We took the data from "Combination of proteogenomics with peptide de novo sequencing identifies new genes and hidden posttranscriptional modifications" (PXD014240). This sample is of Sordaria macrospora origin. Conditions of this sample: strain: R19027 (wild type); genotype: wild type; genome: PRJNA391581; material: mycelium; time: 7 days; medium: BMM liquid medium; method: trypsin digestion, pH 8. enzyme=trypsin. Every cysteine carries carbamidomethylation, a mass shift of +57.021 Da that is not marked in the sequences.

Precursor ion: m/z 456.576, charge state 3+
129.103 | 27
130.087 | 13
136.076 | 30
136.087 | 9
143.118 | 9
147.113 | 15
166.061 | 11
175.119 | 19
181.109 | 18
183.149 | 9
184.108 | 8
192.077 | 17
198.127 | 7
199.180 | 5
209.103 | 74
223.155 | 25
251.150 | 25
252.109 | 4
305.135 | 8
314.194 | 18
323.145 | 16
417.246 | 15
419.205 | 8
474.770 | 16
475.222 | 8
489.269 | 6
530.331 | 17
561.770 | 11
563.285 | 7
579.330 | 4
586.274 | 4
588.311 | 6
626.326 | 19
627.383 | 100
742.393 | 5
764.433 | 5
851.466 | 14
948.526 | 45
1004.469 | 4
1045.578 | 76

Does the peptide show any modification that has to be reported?
No, there is none to report.

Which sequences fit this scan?
* AHNPPSHPLLER	99%

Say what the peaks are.
175.119 y1 | 181.109 a2 | 209.103 b2 | 252.109 internal HN | 305.135 b3-H2O | 314.194 y5^2 | 323.145 b3 | 417.246 y3 | 419.205 internal PPSH | 474.770 y8^2 | 530.331 y4 | 586.274 b6-H2O | 627.383 y5 | 764.433 y6 | 851.466 y7 | 948.526 y8 | 1045.578 y9

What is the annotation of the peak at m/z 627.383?
That peak, m/z 627.383, is y5: the last 5 residues (PLLER), charge 1+.

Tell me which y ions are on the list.
y1, y3, y4, y5, y6, y7, y8 and y9.

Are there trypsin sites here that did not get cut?
Missed sites: 0.

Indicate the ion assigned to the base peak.
The ion y5 accounts for m/z 627.383: the last 5 residues (PLLER), charge 1+.